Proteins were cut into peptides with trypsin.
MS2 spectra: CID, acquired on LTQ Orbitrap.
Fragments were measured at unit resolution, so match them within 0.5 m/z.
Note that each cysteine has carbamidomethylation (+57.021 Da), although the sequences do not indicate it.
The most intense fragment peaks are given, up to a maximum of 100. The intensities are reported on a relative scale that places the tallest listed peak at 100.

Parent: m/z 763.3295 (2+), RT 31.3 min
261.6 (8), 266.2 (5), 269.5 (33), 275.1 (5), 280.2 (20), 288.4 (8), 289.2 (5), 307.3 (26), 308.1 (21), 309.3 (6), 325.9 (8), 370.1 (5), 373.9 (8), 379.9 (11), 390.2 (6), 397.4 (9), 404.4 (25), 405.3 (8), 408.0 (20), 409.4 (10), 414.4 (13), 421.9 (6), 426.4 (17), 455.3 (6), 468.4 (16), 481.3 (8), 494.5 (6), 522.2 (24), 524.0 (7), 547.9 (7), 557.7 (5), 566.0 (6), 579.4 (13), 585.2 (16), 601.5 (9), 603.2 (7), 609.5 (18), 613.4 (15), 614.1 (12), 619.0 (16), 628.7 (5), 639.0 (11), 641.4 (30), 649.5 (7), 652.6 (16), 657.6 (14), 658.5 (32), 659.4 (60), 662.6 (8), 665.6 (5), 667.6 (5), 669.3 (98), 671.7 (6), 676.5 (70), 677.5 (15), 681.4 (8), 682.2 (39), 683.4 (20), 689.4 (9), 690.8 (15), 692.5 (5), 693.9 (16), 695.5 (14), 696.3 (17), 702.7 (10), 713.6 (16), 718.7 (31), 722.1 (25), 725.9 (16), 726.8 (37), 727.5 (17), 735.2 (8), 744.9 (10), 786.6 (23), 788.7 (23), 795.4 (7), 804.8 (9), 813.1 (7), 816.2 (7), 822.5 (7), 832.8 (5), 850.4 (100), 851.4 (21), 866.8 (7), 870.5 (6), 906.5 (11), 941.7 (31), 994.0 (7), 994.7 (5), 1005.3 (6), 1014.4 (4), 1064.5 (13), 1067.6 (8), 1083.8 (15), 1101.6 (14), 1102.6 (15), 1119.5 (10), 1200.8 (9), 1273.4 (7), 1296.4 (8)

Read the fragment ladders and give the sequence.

The precursor sits at m/z 763.3295 with charge 2+, so the neutral mass is 1524.644 Da.

The y ions, taken from the C-terminus, build up from water plus a proton (19.018):
y2 307.3: +288.3 = a gap consistent with C(+57.02) + K/Q
y3 408.0: +100.7 = T
y4 522.2: +114.2 = N
y5 579.4: +57.2 = G
y6 676.5: +97.1 = P
y8 941.7: +265.2 = a gap consistent with H + K/Q
y9 1101.6: +159.9 = C(+57.02)
MH+ minus the last y ion: 424.1 = an unread stretch

b ladder, starting at 1.007 for a proton, read from the N-terminus:
b ion 325.9: +324.9 = an unread stretch
b ion 585.2: +259.3 = a gap consistent with C(+57.02) + V, or K/Q + M
b ion 722.1: +136.9 = H
b ion 850.4: +128.3 = K/Q

From b 325.9, y 1101.6 and the neutral mass: 99.2 = V

That gives [324.9 Da]VCH(K/Q)PGNT[288.3 Da]; these steps do not settle the rest.

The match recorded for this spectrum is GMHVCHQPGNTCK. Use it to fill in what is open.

324.9 Da is GMH, whose residues add up to 325.121.
288.3 Da is C[+57.0215]K, whose residues add up to 288.126.
The peptide's calculated mass is 1524.638 Da.

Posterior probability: 0.99
Explained peaks: 307.3 is y2; 408.0 is y3; 522.2 is y4; 579.4 is y5; 676.5 is y6; 941.7 is y8; 1101.6 is y9; 669.3 is y11++; 325.9 is b3; 585.2 is b5; 722.1 is b6; 850.4 is b7; 390.2 is y3-H2O; 822.5 is a7; 677.5 is y6 isotope; 851.4 is b7 isotope